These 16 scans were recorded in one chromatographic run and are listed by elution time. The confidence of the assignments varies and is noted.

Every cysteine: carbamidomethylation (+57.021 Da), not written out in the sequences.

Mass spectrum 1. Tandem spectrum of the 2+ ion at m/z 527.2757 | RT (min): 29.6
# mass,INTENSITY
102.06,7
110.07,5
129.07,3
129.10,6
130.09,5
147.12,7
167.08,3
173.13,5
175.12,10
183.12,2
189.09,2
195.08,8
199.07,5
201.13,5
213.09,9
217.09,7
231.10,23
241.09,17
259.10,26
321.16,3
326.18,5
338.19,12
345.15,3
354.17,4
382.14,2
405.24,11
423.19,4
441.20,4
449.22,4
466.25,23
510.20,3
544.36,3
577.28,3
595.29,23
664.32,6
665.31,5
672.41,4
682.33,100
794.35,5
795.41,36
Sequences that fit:
1) DEHQVNALK: 0.90
Chemical formula: C44H72N14O16
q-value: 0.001
Fragment assignments: {"imm E": 102.06, "imm H": 110.07, "y1-18": 129.10, "y1-17": 130.09, "y1": 147.12, "a2": 217.09, "b3": 382.14, "y7^2": 405.24, "b4": 510.20, "y5": 544.36, "y6": 672.41, "b7": 794.35}

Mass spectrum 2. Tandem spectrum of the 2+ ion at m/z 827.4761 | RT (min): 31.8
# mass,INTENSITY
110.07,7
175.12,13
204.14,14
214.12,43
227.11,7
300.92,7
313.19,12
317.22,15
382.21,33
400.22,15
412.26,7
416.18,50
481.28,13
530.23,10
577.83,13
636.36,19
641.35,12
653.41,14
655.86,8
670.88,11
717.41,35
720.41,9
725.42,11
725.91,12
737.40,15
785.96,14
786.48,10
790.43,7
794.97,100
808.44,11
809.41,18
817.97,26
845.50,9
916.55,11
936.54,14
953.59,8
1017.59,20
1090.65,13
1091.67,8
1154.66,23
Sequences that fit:
1) VNVSVHTAKPGM[+15.9949]VIGK at M+1: 0.85
2) VNVSVHTAKP[+15.9949]GMVIGK at M+1: 0.15
The peaks do not settle the modification site.
Chemical formula: C72H125N21O21S
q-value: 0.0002
Fragment assignments for the first candidate: {"imm H": 110.07, "y2": 204.14, "b2": 214.12, "b3": 313.19, "y3": 317.22, "b4-18": 382.21, "b4": 400.22, "b5-18": 481.28, "y11^2": 577.83, "b6": 636.36, "y7-64": 653.41, "y13^2": 670.88, "y7": 717.41, "y14^2": 720.41, "b14^2": 725.42, "b7": 737.40, "b8-18": 790.43, "parent-64^2": 794.97, "b8": 808.44, "parent-18^2": 817.97, "y8": 845.50, "y9": 916.55, "b9": 936.54, "y10-64": 953.59, "y10": 1017.59, "y11-64": 1090.65, "y11": 1154.66}

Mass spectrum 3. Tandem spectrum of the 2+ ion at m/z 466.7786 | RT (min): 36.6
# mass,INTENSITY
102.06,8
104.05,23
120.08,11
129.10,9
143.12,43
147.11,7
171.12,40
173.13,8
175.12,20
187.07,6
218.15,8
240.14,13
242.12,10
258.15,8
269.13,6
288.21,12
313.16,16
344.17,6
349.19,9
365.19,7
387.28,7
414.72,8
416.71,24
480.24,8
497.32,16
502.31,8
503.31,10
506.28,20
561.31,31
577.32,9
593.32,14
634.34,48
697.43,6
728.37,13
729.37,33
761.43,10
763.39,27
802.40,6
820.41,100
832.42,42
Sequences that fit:
1) AVSIPVM[+15.9949]AK at M+1: 0.98
Chemical formula: C41H74N10O12S
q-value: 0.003
Fragment assignments: {"imm M": 104.05, "y1-18": 129.10, "a2": 143.12, "y1": 147.11, "b2": 171.12, "y2": 218.15, "b3-18": 240.14, "b3": 258.15, "internal-PVM[+15.9949]": 344.17, "y3": 365.19, "y5-64": 497.32, "y5": 561.31, "y7-64": 697.43, "y7": 761.43}

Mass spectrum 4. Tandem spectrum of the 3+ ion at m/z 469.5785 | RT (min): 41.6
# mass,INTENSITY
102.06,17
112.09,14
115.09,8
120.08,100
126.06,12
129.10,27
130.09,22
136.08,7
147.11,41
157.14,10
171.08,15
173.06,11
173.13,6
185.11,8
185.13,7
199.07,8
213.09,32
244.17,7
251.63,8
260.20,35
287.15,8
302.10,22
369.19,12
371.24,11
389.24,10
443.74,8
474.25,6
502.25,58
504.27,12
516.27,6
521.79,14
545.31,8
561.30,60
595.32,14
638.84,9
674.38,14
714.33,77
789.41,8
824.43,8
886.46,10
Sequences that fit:
1) ESFRPDLGDEIK at M+1: 0.99
Chemical formula: C61H96N16O22
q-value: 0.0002
Fragment assignments: {"a1": 102.06, "imm R-17": 112.09, "imm F": 120.08, "y1-18": 129.10, "y1-17": 130.09, "y1": 147.11, "internal-GD": 173.06, "b2-18": 199.07, "internal-PD": 213.09, "b4-18^2": 251.63, "y2": 260.20, "internal-GDE": 302.10, "internal-RPD": 369.19, "y3-18": 371.24, "y3": 389.24, "y8^2": 443.74, "b4-18": 502.25, "y4": 504.27, "internal-FRPD": 516.27, "y9^2": 521.79, "y5": 561.30, "y10^2": 595.32, "y11^2": 638.84, "y6": 674.38, "b6-18": 714.33, "y7": 789.41, "y8": 886.46}

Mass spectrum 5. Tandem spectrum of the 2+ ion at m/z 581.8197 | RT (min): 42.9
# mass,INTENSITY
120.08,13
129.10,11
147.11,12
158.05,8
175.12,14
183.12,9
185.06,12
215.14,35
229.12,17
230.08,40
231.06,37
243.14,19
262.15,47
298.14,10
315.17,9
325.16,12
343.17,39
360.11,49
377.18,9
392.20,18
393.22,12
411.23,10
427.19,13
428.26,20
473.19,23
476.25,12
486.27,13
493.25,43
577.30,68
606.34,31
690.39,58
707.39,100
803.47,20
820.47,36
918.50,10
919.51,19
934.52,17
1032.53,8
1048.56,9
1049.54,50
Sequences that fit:
1) LN[+0.9840]NITITGGMK: 0.80
2) LN[+0.9840]NLTITGGMK: 0.20
The I/L forms fit the peaks equally well.
Fragment assignments for the first candidate: {"y1-18": 129.10, "y1": 147.11, "b2": 229.12, "a3": 315.17, "b3-18": 325.16, "b3": 343.17, "y4": 392.20, "y5": 493.25, "y6": 606.34, "y7": 707.39, "y8": 820.47, "y9": 934.52, "y10": 1049.54}

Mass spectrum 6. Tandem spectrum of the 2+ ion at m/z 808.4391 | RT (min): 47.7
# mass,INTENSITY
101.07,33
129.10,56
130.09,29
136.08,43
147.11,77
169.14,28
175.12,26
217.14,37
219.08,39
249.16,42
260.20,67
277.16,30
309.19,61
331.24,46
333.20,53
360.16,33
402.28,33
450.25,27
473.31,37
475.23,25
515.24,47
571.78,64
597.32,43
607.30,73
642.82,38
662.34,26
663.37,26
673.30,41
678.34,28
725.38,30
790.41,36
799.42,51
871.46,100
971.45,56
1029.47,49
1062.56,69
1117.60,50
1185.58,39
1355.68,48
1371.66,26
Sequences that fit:
1) NRSEADVEQIAAALK at M+1: 0.99
Chemical formula: C67H115N21O25
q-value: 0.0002
Source protein: FadR family transcriptional regulator (CKN69_03040, A0A2R8A4G6)
Organism: Carnobacterium divergens
Fragment assignments: {"imm Q": 101.07, "y1-18": 129.10, "y1-17": 130.09, "y1": 147.11, "y2": 260.20, "y3": 331.24, "y4": 402.28, "y5": 473.31, "b9^2": 515.24, "b10^2": 571.78, "b11^2": 607.30, "b12^2": 642.82, "b6": 673.30, "b13^2": 678.34, "parent-17^2": 799.42, "b9": 1029.47, "b13": 1355.68}

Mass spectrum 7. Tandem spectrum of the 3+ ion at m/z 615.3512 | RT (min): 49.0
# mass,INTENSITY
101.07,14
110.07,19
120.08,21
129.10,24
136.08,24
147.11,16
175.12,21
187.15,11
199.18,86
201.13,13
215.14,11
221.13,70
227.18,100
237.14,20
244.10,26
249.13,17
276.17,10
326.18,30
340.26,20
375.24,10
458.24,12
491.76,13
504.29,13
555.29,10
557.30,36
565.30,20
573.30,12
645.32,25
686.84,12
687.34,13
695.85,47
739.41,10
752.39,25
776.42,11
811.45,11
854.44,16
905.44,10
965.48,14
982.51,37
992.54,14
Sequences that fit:
1) ILILTGSYGNGHLEVTR at M+1: 0.99
Chemical formula: C82H135N23O25
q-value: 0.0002
Fragment assignments: {"imm H": 110.07, "imm Y": 136.08, "y1": 175.12, "internal-LT-28": 187.15, "a2": 199.18, "internal-VT": 201.13, "internal-LT": 215.14, "b2": 227.18, "y2": 276.17, "b3": 340.26, "y3": 375.24, "y9^2": 491.76, "y4": 504.29, "y10^2": 573.30, "y12^2": 645.32, "y13-18^2": 686.84, "y13-17^2": 687.34, "y13^2": 695.85, "y14^2": 752.39, "y7": 811.45}

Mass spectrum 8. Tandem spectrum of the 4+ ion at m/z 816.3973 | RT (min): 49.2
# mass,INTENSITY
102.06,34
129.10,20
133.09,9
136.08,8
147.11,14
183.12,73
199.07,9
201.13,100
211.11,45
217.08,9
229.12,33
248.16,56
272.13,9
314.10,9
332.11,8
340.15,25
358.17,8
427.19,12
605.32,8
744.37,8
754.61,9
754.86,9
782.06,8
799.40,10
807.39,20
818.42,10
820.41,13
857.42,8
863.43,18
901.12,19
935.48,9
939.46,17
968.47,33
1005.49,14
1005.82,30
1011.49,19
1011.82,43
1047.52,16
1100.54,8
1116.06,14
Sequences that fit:
1) EVESDLEDIHTELDSNKEELKSDLEDTK at M+2: 0.99
Chemical formula: C135H218N34O59
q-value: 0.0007
Fragment assignments: {"a1": 102.06, "y1-18": 129.10, "y1": 147.11, "internal-ES-18": 199.07, "a2": 201.13, "b2-18": 211.11, "internal-ES": 217.08, "b2": 229.12, "y2": 248.16, "internal-ESD-18": 314.10, "internal-ESD": 332.11, "b3-18": 340.15, "b3": 358.17, "b4-18": 427.19, "y5": 605.32, "y19^3": 744.37, "y20^3": 782.06, "y7": 807.39, "y14^2": 818.42, "y21^3": 820.41, "y22^3": 863.43, "y23^3": 901.12, "y8": 935.48, "y24^3": 939.46, "y25^3": 968.47, "y26^3": 1011.49, "y26^3 isotope": 1011.82, "y18^2": 1047.52, "y19^2": 1116.06}

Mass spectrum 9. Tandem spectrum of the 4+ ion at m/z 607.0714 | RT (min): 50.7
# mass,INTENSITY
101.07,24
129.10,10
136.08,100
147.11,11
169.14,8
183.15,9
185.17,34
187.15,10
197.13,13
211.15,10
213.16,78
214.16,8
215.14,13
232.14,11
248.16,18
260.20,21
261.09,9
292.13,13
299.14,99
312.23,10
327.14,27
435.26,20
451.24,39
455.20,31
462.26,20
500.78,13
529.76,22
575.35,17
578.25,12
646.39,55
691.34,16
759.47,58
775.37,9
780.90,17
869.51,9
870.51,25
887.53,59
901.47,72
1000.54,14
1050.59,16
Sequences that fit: unidentified

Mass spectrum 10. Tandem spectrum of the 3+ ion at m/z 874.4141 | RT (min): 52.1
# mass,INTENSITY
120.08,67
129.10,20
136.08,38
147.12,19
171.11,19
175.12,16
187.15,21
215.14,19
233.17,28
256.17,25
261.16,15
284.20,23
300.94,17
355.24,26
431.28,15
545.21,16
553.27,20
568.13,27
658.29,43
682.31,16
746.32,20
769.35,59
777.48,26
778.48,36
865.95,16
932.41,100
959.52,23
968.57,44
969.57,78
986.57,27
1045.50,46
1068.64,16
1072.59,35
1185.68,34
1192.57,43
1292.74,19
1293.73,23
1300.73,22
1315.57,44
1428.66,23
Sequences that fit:
1) INSNNHVEYDEIFLYSENYEK at M+1: 0.90
Chemical formula: C117H166N28O41
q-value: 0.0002
Source protein: Mga helix-turn-helix domain-containing protein (CKN69_06380, A0A2R8A2X8)
Organism: Carnobacterium divergens
Fragment assignments: {"imm F": 120.08, "y1-18": 129.10, "imm Y": 136.08, "y1": 147.12, "internal-IF-28": 233.17, "internal-IF": 261.16, "y4": 553.27, "b11^2": 658.29, "y5": 682.31, "y6": 769.35, "y7": 932.41, "y8": 1045.50, "y9": 1192.57, "b11": 1315.57, "b12": 1428.66}

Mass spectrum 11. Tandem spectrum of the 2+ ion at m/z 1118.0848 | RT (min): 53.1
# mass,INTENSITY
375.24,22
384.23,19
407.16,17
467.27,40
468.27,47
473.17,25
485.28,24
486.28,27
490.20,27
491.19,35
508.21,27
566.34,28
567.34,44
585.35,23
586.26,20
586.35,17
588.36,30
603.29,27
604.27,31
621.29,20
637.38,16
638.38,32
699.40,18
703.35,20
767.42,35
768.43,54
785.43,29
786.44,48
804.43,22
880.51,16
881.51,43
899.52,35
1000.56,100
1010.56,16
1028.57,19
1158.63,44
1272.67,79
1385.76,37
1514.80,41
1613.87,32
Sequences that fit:
1) QYDTIVEINGTPVTDNVSLR at M+1: 0.99
Chemical formula: C96H156N26O35
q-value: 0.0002
Fragment assignments: {"y3": 375.24, "b3": 407.16, "b4-18": 490.20, "b4-17": 491.19, "b4": 508.21, "y5": 588.36, "b5-18": 603.29, "b5-17": 604.27, "b5": 621.29, "y7": 804.43, "y9": 1000.56, "y11": 1158.63, "y12": 1272.67, "y13": 1385.76, "y14": 1514.80, "y15": 1613.87}

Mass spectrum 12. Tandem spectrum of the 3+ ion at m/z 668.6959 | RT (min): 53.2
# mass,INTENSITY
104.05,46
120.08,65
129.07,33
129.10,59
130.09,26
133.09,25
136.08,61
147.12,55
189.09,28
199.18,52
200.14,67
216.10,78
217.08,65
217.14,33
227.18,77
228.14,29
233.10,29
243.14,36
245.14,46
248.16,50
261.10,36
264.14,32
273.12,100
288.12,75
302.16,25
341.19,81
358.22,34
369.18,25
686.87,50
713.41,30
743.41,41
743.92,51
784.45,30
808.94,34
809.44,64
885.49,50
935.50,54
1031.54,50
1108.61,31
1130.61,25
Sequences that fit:
1) TNGLMLLEVGNHYQLATK at M+2: 0.85
2) TN[+0.9840]GLMLLEVGNHYQLATK at M+1: 0.10
The 1 Da shift has two readings: isotope or deamidation.
Chemical formula: C88H144N24O27S
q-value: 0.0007
Source protein: Segregation and condensation protein B (scpB, A0A7Z8G3L8)
Organism: Carnobacterium divergens
Fragment assignments for the first candidate: {"imm M": 104.05, "y1-18": 129.10, "y1-17": 130.09, "imm Y": 136.08, "y1": 147.12, "b2": 216.10, "y2": 248.16, "b3": 273.12, "internal-GLM": 302.16, "b4-17": 369.18, "y12^2": 686.87, "y14^2": 808.94, "y14^2 isotope": 809.44, "y9": 1031.54, "y10": 1130.61}

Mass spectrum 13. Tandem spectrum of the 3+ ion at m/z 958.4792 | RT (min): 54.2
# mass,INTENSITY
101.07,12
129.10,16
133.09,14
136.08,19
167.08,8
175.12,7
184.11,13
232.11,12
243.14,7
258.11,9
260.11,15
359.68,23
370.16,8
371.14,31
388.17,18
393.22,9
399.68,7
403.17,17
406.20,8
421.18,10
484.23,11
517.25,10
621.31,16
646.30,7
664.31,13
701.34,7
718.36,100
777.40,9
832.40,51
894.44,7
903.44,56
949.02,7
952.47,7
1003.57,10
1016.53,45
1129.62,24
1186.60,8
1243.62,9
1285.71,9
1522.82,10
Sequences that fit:
1) QMQLSDFTTDKEYGVIIANPPYGER at M+1: 0.90
Chemical formula: C127H194N32O42S
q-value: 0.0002
Fragment assignments: {"a1": 101.07, "imm Y": 136.08, "y1": 175.12, "a2": 232.11, "b2": 260.11, "y6^2": 359.68, "b3-18": 370.16, "b3-17": 371.14, "b3": 388.17, "b4-17": 484.23, "y5": 621.31, "y6": 718.36, "y7": 832.40, "y8": 903.44, "parent-17^3": 952.47, "y9": 1016.53, "y10": 1129.62, "y21^2": 1186.60, "y12": 1285.71}

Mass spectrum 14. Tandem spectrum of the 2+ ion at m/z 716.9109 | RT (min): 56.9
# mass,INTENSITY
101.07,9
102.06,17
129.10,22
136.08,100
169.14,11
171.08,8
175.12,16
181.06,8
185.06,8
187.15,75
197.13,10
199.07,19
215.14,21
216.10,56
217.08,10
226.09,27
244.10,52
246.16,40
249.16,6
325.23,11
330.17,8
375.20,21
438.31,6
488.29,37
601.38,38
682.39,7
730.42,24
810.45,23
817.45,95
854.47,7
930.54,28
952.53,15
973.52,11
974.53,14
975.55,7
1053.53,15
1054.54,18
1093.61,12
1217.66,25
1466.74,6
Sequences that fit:
1) M[+15.9949]KNISLIKNEAR: 0.75
2) anything else: 0.25
Fragment assignments: {"imm E": 102.06, "y1": 175.12, "y2": 246.16, "y3": 375.20}

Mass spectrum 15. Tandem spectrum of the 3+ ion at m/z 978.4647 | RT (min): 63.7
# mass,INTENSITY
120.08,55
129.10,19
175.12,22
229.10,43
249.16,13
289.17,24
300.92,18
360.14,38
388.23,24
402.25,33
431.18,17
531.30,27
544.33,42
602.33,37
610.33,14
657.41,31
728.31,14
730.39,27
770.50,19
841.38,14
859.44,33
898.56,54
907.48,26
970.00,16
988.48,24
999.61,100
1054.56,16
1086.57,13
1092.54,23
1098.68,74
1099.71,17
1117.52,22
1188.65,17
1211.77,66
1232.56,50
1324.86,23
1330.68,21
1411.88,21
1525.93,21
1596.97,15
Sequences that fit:
1) SDKIGDFSEIFFN[+0.9840]SLDEEEQAELNR: 0.65
2) SDKIGDFSEIFFNSLDEEEQAELNR at M+1: 0.25
The 1 Da shift has two readings: isotope or deamidation.
Source protein: MarR family transcriptional regulator (CKN69_01275, A0A7Z8D1P9)
Organism: Carnobacterium divergens
Fragment assignments for the first candidate: {"imm F": 120.08, "y1": 175.12, "y2": 289.17, "y3": 402.25, "y4": 531.30, "y5": 602.33, "y6": 730.39, "y7": 859.44, "y8": 988.48, "b10": 1092.54, "y9": 1117.52, "y10": 1232.56}

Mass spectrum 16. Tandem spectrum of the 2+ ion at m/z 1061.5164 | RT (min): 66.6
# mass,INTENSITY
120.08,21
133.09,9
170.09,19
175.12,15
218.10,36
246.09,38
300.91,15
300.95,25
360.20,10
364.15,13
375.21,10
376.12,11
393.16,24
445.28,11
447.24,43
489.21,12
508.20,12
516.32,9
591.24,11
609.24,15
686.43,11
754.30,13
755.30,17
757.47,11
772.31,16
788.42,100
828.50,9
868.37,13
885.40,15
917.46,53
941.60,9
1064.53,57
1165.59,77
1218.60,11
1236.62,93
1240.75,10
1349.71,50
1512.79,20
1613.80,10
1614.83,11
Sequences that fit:
1) NMFDTYLATFEPMISANR at M+1: 0.99
Chemical formula: C94H141N23O29S2
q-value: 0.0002
Source protein: DUF72 domain-containing protein (CKN69_04605, A0A2R8A3K3)
Organism: Carnobacterium divergens
Fragment assignments: {"imm F": 120.08, "y1": 175.12, "a2": 218.10, "b2": 246.09, "y3": 360.20, "b3": 393.16, "y4": 447.24, "b4": 508.20, "b5-18": 591.24, "b5": 609.24, "b6-18": 754.30, "b6": 772.31, "y7": 788.42, "b7-17": 868.37, "b7": 885.40, "y8": 917.46, "y9": 1064.53, "y10": 1165.59, "y11-18": 1218.60, "y11": 1236.62, "y12": 1349.71, "y13": 1512.79}

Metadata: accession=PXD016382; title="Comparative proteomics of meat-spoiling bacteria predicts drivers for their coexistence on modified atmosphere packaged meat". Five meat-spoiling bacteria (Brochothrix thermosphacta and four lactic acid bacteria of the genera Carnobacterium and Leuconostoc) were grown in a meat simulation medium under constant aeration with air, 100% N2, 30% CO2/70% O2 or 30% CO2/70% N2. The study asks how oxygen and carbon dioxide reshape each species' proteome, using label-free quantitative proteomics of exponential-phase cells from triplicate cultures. Sample details: material: bacterial cells; medium: meat simulation medium; time: exponential growth phase. The digesting enzyme was trypsin. Measured on Q Exactive HF-X (HCD).